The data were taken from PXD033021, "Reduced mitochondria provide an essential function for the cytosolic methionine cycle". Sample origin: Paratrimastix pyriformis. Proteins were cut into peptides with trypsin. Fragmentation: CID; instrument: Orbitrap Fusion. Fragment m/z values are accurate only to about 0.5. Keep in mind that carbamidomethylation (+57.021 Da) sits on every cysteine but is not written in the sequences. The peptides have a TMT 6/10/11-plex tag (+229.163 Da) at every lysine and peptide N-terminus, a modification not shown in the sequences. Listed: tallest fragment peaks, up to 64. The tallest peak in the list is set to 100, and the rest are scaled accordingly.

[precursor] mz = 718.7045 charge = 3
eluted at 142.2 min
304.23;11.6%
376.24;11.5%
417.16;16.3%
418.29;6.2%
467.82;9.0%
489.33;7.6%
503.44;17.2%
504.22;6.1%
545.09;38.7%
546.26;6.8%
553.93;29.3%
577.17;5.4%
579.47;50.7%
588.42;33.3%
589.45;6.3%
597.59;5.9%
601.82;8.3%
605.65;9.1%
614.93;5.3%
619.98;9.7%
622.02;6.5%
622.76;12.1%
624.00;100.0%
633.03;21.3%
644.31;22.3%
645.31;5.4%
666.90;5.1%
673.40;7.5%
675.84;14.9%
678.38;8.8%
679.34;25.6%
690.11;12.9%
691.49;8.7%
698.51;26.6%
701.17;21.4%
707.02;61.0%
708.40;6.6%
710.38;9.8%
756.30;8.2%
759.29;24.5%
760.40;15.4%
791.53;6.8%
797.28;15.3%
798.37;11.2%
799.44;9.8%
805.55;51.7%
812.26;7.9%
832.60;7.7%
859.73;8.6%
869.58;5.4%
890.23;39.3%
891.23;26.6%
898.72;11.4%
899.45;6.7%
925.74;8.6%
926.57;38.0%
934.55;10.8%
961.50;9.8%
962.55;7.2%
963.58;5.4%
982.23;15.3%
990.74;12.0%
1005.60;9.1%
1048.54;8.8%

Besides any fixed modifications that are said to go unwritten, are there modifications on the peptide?
Nope.

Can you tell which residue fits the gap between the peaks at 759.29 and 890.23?
The distance between the peaks is 130.94, which fits the residue mass of methionine (M), 131.04.

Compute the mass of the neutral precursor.
2153.092 Da, calculated as (m/z − 1.00728) × 3.

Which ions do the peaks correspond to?
- y2, 304.23
- y3, 417.16
- y4, 545.09
- y5, 644.31
- y6, 759.29
- y7, 890.23
- y8, 961.50
- y9, 1048.54
- b3, 577.17
- b6, 934.55
- b7, 1005.60
- b8++, 553.93
- b10++, 633.03
- b11++, 698.51
- b12++, 756.30
- b14++, 869.58
- b15++, 925.74
- b16++, 990.74
- b9-H2O++, 588.42
- b10-H2O++, 624.00
- b13++ or b5, 805.55
- y3 isotope, 418.29
- y4 isotope, 546.26
- y5 isotope, 645.31
- y6 isotope, 760.40
- y7 isotope, 891.23
- y8 isotope, 962.55

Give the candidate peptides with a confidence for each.
YALLDEATSAMDVQLER
How sure: 0.99

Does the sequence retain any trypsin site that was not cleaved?
Zero.

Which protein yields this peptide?
Cathepsin D (PAPYR_3404, A0ABQ8US88), residues 437 to 453.

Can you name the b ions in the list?
b3, b6, b7, b8, b10, b11, b12, b14, b15 and b16.